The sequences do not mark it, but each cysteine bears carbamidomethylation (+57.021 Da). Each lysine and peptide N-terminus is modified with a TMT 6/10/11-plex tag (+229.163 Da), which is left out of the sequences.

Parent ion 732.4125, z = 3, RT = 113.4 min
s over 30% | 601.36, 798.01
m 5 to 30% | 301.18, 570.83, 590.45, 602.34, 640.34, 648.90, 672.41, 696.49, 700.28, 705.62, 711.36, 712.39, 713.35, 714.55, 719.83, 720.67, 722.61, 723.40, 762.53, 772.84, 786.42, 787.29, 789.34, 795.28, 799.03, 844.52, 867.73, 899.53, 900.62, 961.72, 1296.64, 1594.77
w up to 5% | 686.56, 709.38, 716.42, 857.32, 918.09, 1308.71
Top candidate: SLQFGYNTGVINAPQK [90%]
PTMs: only the fixed ones
Elemental formula: C94[13C]8H161N23[15N]2O28
Calculated mass: 2194.2152 Da
Precursor mass error: +0.2 ppm
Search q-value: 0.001
Source protein: Solute carrier family 2, facilitated glucose transporter member 1 (SLC2A1, P11166)
Cleavage: one end was not made by the enzyme
Order not shown by the fragments: S1-V10, P14-K16
Ion assignments:
y3++	301.18
b9-H2O++	590.45
y3	601.36
y3 isotope	602.34
b10++	648.90
y4	672.41
b11-H2O++	696.49
b11++	705.62
y5	786.42
y5 isotope	787.29
b13++	798.01
y6	899.53
b10	1296.64
b13	1594.77

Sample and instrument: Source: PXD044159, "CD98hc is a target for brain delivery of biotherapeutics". Organism: Homo sapiens. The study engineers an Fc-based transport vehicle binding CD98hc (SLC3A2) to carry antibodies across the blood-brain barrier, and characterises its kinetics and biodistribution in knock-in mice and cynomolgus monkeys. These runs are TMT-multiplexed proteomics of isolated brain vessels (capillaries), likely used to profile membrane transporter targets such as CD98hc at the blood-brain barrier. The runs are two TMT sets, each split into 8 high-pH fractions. The peptides come from proteins digested with trypsin. The measurements used Orbitrap Fusion as the mass spectrometer and CID for fragmentation. Low-resolution MS/MS; allow 0.5 m/z on fragment masses.